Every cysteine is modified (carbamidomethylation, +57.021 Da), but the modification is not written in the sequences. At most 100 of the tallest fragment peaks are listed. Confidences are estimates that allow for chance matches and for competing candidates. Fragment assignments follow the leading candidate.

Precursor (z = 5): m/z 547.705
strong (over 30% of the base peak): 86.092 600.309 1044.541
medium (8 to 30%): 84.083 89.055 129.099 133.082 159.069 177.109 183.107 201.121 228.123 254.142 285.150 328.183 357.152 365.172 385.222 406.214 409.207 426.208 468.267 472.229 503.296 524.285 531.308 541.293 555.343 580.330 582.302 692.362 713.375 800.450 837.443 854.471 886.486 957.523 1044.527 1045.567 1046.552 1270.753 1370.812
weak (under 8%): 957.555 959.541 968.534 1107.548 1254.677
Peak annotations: y5 (600.309), y10 (1044.541), b5 (541.293), y8 (886.486), y9 (957.523), internal-DLV (328.183), y3 (406.214)
First choice: EALNIAQNLGLDLVLISASAKPPVCK (60%); or something else (40%)

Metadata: Sample conditions: organism: Helicobacter pylori. Protease used: trypsin.